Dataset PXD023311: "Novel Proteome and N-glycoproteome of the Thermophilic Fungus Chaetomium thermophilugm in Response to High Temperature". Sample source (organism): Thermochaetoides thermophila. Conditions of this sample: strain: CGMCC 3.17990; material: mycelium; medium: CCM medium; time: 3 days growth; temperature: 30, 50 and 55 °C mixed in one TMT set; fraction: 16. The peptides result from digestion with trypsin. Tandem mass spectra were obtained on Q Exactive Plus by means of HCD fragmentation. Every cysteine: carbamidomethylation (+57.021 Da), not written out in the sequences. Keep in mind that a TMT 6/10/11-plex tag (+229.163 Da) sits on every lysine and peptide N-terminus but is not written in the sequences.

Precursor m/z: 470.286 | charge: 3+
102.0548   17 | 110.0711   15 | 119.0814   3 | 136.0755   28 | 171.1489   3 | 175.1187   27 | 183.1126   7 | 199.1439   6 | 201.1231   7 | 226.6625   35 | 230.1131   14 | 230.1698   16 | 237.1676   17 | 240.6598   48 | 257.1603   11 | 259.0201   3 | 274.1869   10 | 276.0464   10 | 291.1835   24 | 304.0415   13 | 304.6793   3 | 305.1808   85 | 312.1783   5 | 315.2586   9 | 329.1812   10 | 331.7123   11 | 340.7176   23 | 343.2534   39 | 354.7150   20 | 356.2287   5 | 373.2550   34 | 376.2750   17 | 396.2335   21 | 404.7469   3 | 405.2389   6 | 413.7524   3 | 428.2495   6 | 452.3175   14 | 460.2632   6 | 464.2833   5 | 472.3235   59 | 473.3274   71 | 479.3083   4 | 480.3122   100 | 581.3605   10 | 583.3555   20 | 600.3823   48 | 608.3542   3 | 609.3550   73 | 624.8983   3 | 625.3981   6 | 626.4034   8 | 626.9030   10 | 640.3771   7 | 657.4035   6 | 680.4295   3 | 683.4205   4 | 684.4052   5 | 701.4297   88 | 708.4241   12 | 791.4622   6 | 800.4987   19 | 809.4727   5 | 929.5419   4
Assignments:
175.1187,y1 +R
274.1869,y2 +V
373.2550,y3 +V
472.3235,y4 +V
600.3823,y5 +Q
701.4297,y6 +T
800.4987,y7 +V
929.5419,y8 +E
343.2534,b1 +L
480.3122,b2 +H
240.6598,b2^2
609.3550,b3 +E
305.1808,b3^2
708.4241,b4 +V
354.7150,b4^2
809.4727,b5 +T
405.2389,b5^2
257.1603,y2-17
356.2287,y3-17
583.3555,y5-17
683.4205,y6-18
684.4052,y6-17
791.4622,b5-18
396.2335,b5-18^2
460.2632,b6-18^2
315.2586,a1
452.3175,a2
581.3605,a3
680.4295,a4
464.2833,prec-18^3
171.1489,int(VV-28)
183.1126,int(VT-18)
199.1439,int(VV)
201.1231,int(VT)
230.1131,int(TQ)
329.1812,int(VTQ)
428.2495,int(VTQV)
102.0548,imm E
110.0711,imm H
230.1698,cleaved tag
Best match: LHEVTQVVVR
Reliability: 0.99
Other possibilities: none close
Mods: only the fixed ones
Monoisotopic mass: 1407.8401 Da
Cleavages seen: 9 of 9
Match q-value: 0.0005